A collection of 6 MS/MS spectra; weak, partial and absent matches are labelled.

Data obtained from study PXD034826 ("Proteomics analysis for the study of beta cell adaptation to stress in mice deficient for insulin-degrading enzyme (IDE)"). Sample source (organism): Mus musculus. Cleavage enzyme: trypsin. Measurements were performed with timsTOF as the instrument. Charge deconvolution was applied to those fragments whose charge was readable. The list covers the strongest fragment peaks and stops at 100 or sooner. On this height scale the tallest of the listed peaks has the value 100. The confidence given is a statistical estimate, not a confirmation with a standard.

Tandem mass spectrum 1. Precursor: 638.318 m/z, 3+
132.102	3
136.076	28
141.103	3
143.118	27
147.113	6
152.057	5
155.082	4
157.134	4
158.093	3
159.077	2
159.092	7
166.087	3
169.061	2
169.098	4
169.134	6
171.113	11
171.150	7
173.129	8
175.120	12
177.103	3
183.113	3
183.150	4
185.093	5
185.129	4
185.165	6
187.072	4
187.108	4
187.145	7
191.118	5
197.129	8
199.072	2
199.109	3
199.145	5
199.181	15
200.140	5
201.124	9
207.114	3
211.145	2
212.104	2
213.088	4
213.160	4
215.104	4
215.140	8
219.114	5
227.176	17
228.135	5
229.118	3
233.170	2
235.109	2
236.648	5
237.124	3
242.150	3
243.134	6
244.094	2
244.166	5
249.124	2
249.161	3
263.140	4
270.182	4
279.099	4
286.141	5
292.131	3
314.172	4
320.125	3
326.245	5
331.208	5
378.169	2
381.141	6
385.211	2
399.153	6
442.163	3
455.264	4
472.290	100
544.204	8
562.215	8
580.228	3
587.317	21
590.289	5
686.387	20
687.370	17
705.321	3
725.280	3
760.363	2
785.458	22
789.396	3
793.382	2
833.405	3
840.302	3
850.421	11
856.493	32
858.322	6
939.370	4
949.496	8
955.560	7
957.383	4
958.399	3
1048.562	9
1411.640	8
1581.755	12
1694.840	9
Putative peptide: EGETYYDVVAVVDPVTR as its M+1 isotope (90%)
Residues the ladder does not order: E1-G2, E3-Y5, Y6-D7, P14-T16
Explained peaks: imm(Y) = 136.076 | VA-CO internal = 143.118 | y1-NH3 = 158.093 | a2 = 159.077 | b2-H2O = 169.061 | PV-CO internal = 169.134 | VA internal = 171.113 | VV-CO internal = 171.150 | VT-CO internal = 173.129 | y1 = 175.120 | VT-H2O internal = 183.113 | DP-CO internal = 185.093 | b2 = 187.072 | DV-CO internal = 187.108 | PV internal = 197.129 | VV internal = 199.145 | VT internal = 201.124 | DP internal = 213.088 | DV internal = 215.104 | y4-NH3++ = 228.135 | y4++ = 236.648 | VVA internal = 270.182 | YD internal = 279.099 | DVV internal = 314.172 | YDV internal = 378.169 | DVVA internal = 385.211 | b4-H2O = 399.153 | YYD internal = 442.163 | y4-NH3 = 455.264 | y4 = 472.290 | b5-H2O = 562.215 | b5 = 580.228 | y5 = 587.317 | y6 = 686.387 | b6-H2O = 725.280 | y7 = 785.458 | b7-H2O = 840.302 | y8 = 856.493 | b7 = 858.322 | b8-H2O = 939.370 | y9 = 955.560 | b8 = 957.383

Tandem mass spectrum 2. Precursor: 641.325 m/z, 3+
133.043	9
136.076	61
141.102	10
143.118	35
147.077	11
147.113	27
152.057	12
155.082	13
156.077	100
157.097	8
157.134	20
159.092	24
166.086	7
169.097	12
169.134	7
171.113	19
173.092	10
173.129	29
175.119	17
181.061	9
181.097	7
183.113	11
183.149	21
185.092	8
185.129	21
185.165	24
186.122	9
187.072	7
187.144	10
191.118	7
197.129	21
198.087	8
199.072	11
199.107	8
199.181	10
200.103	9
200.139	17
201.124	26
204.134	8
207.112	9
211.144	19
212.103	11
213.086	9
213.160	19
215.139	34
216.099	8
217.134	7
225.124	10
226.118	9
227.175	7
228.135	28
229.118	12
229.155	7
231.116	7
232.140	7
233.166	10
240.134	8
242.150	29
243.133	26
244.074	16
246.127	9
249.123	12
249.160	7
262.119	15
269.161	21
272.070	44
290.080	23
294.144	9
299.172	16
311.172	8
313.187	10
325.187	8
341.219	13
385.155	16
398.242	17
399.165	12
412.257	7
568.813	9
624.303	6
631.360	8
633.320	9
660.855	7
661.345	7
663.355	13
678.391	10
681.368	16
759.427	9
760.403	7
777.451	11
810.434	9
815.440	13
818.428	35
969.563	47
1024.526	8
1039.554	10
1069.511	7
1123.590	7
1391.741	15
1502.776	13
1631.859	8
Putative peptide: EC[+57.0215]LQALEFLHANQVIH (99%)
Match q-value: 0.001; Peptide ends: one end was not made by the enzyme; Residues the ladder does not order: E1-C2, L6-L9, A11-V14
Explained peaks: imm(C(cam)) = 133.043 | y1 = 156.077 | y4-NH3++ = 240.134 | y2 = 269.161 | b2-H2O = 272.070 | b2 = 290.080 | LQA internal = 313.187 | QVI internal = 341.219 | b3-H2O = 385.155 | y11++ = 660.855 | y6 = 681.368 | y13++ = 760.403 | y7 = 818.428 | y12 = 1391.741 | y13-NH3 = 1502.776

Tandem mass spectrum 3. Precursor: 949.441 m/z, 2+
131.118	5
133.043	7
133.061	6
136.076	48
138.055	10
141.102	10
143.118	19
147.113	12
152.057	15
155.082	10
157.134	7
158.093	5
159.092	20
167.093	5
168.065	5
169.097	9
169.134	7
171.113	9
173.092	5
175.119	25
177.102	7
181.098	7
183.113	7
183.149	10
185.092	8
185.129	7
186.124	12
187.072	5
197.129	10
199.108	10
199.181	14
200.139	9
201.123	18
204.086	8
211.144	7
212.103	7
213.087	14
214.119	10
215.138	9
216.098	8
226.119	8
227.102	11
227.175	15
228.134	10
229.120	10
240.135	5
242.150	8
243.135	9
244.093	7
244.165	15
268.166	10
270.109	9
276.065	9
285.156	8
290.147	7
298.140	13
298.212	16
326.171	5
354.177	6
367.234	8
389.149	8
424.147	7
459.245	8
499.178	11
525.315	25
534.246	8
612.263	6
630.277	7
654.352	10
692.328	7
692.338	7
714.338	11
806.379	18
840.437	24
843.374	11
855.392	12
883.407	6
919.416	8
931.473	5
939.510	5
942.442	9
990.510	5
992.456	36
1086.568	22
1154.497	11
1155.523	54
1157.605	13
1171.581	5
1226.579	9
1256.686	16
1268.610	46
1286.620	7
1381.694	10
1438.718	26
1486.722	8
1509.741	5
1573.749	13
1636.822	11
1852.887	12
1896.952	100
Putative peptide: EGDSAGLLYWNSRPDAF (99%)
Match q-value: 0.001; Peptide ends: one end was not made by the enzyme; Residues the ladder does not order: E1-G2, D3-S4, S12-F17
Explained peaks: imm(Y) = 136.076 | imm(W) = 159.092 | b2 = 187.072 | SAG internal = 216.098 | AGL internal = 242.150 | b6-H2O = 499.178 | b7-H2O = 612.263 | b7 = 630.277 | y6 = 692.338 | y7 = 806.379 | y8 = 992.456 | y9 = 1155.523 | y10 = 1268.610 | y11 = 1381.694 | y12 = 1438.718 | y13 = 1509.741

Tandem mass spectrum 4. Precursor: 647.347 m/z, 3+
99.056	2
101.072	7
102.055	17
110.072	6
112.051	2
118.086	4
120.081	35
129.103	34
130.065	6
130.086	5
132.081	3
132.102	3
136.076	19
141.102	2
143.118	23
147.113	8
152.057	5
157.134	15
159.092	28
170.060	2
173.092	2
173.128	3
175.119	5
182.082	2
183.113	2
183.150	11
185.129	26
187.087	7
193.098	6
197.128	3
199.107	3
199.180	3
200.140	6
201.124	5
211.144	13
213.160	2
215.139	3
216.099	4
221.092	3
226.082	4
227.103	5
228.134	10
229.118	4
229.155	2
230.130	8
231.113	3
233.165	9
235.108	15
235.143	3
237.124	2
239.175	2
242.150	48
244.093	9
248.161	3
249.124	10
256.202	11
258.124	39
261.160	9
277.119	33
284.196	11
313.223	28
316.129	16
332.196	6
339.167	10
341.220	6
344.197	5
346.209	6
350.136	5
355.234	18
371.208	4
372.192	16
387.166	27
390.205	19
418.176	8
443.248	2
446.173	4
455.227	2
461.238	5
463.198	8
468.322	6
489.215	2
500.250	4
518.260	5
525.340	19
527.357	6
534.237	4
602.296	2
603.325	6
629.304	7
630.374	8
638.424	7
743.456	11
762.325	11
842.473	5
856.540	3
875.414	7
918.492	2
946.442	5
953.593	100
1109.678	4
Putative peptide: [+57.0215]-ILAIGLINEALDEGDAQK (75%)
Explained peaks: imm(Q) = 101.072 | imm(E) = 102.055 | y1-H2O = 129.103 | y1-NH3 = 130.086 | a1 = 143.118 | y1 = 147.113 | a2 = 256.202 | b2 = 284.196 | y3 = 346.209 | b3 = 355.234 | y4 = 461.238 | b4 = 468.322 | y5-H2O = 500.250 | y5 = 518.260 | b5 = 525.340 | b6 = 638.424 | y7 = 762.325 | y8 = 875.414 | y9 = 946.442

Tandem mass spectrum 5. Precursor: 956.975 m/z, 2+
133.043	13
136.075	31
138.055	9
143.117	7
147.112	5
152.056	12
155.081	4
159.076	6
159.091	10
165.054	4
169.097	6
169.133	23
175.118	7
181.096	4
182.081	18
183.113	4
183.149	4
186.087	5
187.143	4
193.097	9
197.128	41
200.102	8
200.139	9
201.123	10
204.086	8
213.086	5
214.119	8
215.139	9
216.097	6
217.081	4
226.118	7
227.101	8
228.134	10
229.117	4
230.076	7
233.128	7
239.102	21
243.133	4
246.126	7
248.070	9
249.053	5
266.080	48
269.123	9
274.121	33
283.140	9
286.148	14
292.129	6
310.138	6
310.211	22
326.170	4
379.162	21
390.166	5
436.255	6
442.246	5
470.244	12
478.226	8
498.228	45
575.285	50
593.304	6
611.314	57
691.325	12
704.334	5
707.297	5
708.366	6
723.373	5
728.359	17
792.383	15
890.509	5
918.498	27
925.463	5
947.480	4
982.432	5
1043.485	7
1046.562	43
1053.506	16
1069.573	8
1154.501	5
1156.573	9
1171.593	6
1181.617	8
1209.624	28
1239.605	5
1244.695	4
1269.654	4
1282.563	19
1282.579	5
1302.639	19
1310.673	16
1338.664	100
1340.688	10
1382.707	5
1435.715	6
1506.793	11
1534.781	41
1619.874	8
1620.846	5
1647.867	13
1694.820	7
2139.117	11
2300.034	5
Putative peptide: ERPDLPPIQYEPVLC[+57.0215]S (99%)
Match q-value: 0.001; Peptide ends: one end was not made by the enzyme; Residues the ladder does not order: E1-R2, P3-D4, P7-I8, C15-S16
Explained peaks: imm(C(cam)) = 133.043 | imm(Y) = 136.075 | PV-CO internal = 169.133 | PV internal = 197.128 | DL-CO internal = 201.123 | PD internal = 213.086 | EP internal = 227.101 | DL internal = 229.117 | LC[+57.0215]-CO internal = 246.126 | y2-H2O = 248.070 | y2 = 266.080 | b2-NH3 = 269.123 | LC[+57.0215] internal = 274.121 | b2 = 286.148 | QY internal = 292.129 | PVL internal = 310.211 | PDL internal = 326.170 | y3 = 379.162 | YEP internal = 390.166 | PPIQ internal = 436.255 | PVLC[+57.0215] internal = 470.244 | y4 = 478.226 | b4 = 498.228 | y5 = 575.285 | b5-H2O = 593.304 | b5 = 611.314 | y6 = 704.334 | b6 = 708.366 | PPIQYE internal = 728.359 | a8 = 890.509 | b8 = 918.498 | b9 = 1046.562 | b10 = 1209.624 | y11 = 1302.639 | a11 = 1310.673 | b11 = 1338.664 | b12 = 1435.715 | a13 = 1506.793 | b13 = 1534.781 | a14 = 1619.874 | b14 = 1647.867

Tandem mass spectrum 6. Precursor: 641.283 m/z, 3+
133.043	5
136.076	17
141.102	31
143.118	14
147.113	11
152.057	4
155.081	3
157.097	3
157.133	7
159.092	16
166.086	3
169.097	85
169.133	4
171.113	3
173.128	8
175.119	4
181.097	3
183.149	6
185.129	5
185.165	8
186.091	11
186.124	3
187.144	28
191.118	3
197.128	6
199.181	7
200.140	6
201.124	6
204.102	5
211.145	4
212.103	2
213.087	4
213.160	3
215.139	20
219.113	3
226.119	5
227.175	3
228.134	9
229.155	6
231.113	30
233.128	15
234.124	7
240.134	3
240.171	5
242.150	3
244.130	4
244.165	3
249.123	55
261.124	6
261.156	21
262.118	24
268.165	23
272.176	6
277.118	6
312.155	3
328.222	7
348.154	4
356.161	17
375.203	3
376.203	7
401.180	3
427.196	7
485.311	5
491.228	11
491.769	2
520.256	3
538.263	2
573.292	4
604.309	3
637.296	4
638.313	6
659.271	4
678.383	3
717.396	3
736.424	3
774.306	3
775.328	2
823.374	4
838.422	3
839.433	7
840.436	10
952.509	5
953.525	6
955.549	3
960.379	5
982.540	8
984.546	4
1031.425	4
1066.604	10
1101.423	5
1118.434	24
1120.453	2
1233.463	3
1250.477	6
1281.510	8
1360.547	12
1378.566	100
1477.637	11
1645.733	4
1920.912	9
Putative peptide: EFPAVPYSAWDFNDNK with a sodium ion in place of a proton (+21.982 Da); the site is not settled (90%)
Explained peaks: imm(Y) = 136.076 | y1 = 147.113 | imm(W) = 159.092 | y2-NH3 = 244.130 | a2 = 249.123 | y2 = 261.156 | PAV internal = 268.165 | b2 = 277.118 | PYS internal = 348.154 | b3-H2O = 356.161 | b4-H2O = 427.196 | y5 = 637.296 | y6 = 774.306 | y14++ = 823.374 | y7 = 960.379 | y8 = 1031.425 | y9-NH3 = 1101.423 | y9 = 1118.434 | y10 = 1281.510 | y11-H2O = 1360.547 | y11 = 1378.566 | y12 = 1477.637 | y14 = 1645.733